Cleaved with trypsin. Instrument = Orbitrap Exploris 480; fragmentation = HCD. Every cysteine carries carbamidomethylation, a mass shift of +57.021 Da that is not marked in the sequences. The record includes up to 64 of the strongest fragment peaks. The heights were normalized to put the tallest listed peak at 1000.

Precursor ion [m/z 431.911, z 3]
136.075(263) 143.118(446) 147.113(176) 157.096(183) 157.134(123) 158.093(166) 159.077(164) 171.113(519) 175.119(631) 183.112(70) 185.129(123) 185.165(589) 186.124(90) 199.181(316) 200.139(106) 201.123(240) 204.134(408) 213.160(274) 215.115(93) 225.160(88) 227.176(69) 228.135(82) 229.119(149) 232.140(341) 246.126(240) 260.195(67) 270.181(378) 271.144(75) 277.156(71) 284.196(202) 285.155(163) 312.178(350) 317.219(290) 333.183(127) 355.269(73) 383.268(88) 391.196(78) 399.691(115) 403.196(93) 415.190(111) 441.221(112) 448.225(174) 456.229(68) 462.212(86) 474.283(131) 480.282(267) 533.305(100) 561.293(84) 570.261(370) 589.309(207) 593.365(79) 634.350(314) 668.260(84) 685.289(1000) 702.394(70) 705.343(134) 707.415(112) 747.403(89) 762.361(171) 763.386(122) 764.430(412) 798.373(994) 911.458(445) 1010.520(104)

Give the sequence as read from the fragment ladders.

The precursor's neutral mass is 1292.711 Da, given m/z 431.911 and charge 3+.

y ladder as read from the C-terminus, with water plus a proton (19.018) as the base:
y1 175.119: +156.101 = R
y2 312.178: +137.059 = H
y3 441.221: +129.043 = E
y4 570.261: +129.040 = E
y5 685.289: +115.028 = D
y6 798.373: +113.084 = L/I
y7 911.458: +113.085 = L/I
y8 1010.520: +99.062 = V
The last y ion falls 283.20 short of MH+, which corresponds to a gap, left open

Take a proton (1.007) as the start and read the b series from the N-terminus:
b2 171.113: +170.106 = maybe A + V, or G + L/I; order not shown
b3 284.196: +113.083 = L/I
b4 383.268: +99.072 = V

Putting the steps together: {170.106}LVLLDEEHR. This is not a full sequence. Leu and Ile weigh the same, so both are written L.

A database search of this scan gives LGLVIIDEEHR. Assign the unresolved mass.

Gap 170.106 -> LG (170.106)
Total: 1292.709 Da calculated, 1292.711 Da from the precursor.

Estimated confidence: near certain
Assignments: y5 (685.289) | y6 (798.373) | y1 (175.119) | int. LV-CO (185.165) | b2 (171.113) | a2 (143.118) | y7 (911.458) | int. GLV (270.181) | y4 (570.261) | y2 (312.178) | int. II-CO (199.181) | int. LV (213.160) | int. ID-CO (201.123) | b3 (284.196) | y1-NH3 (158.093) | int. ID (229.119) | y6 2+ (399.691) | y3 (441.221) | y8 (1010.520) | b4 (383.268) | y5-NH3 (668.260) | a4 (355.269) | int. II (227.176) | y7 2+ (456.229)